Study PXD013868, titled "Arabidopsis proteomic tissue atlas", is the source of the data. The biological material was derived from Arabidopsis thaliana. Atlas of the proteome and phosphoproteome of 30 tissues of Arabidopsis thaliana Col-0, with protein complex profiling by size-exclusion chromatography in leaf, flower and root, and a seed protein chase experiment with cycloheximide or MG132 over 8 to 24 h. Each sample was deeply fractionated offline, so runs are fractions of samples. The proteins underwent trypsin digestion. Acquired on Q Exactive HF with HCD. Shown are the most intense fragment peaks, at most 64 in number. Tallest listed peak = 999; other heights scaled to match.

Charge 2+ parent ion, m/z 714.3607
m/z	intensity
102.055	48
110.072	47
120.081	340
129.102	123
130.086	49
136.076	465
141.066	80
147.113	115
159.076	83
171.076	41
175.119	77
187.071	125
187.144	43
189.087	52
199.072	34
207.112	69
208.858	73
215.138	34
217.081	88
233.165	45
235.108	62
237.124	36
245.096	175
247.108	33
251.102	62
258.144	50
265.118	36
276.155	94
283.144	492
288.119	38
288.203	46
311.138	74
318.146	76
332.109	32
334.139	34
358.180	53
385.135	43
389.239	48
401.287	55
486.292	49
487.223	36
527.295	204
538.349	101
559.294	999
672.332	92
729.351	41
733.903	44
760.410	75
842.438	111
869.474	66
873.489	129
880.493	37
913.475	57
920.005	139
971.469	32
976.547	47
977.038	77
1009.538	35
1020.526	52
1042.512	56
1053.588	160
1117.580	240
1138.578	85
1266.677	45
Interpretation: FYPM[Oxidation]IEELIEK (confidence 60%); alternatively FYPM[Oxidation]IEELLEK (confidence 35%)
The I/L forms fit the peaks equally well.
Fragment annotation under the best match: immonium E at 102.055; immonium F at 120.081; y1-H2O at 129.102; y1-NH3 at 130.086; immonium Y at 136.076; y1 at 147.113; internal PM[Oxidation] at 245.096; y2-H2O at 258.144; y2 at 276.155; a2 at 283.144; b2 at 311.138; internal PM[Oxidation]I at 358.180; y3 at 389.239; internal PM[Oxidation]IE at 487.223; y9-CH4SO^2 at 527.295; y9^2 at 559.294; internal PM[Oxidation]IEEL at 729.351; y6 at 760.410; y7 at 873.489; y8 at 1020.526; y9-CH4SO at 1053.588; y9 at 1117.580
Likely co-fragmented peptide: RGLTDELGAEAM[Oxidation]M[Oxidation]FEALEK (3+), giving b6 at 672.332; b8 at 842.438; b9 at 913.475; b10 at 1042.512